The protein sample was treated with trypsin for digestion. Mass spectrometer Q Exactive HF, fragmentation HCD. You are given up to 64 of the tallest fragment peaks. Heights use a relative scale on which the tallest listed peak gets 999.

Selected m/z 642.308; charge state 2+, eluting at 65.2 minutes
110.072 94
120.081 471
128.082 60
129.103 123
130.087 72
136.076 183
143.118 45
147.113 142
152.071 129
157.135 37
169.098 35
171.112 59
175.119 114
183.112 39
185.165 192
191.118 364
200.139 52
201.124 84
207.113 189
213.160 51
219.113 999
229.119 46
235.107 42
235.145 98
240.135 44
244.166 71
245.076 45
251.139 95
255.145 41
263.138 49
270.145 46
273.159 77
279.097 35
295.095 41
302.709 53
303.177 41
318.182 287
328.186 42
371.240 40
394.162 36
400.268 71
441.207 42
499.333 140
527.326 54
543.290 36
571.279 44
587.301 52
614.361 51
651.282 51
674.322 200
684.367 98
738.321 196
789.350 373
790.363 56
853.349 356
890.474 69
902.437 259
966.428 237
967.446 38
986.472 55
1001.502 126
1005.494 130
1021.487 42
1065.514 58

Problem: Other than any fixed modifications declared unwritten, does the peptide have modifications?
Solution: Yes: oxidation on M9.

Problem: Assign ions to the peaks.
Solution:
* 175.119 = y1 +R
* 303.177 = y3 +AG
* 651.282 = y6 +SNM(+15.99)
* 738.321 = y7 +S
* 853.349 = y8 +D
* 966.428 = y9 +I
* 219.113 = b2 +FA
* 318.182 = b3 +V
* 674.322 = y7-CH4SO
* 789.350 = y8-CH4SO
* 902.437 = y9-CH4SO
* 1001.502 = y10-CH4SO
* 191.118 = a2
* 143.118 = int(AV-CO)
* 171.112 = int(AV)
* 185.165 = int(VI-CO)
* 201.124 = int(ID-CO)
* 213.160 = int(VI)
* 229.119 = int(ID)
* 328.186 = int(VID)
* 120.081 = immonium F

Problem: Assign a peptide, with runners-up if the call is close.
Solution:
1) FAVIDSSNM(+15.99)AGR: confident

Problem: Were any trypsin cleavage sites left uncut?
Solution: Count: 0.

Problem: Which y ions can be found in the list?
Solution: y1, y3, y6, y7, y8 and y9.

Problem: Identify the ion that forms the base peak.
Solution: The identity of the m/z 219.113 peak is b2: the first 2 residues (FA), charge 1+.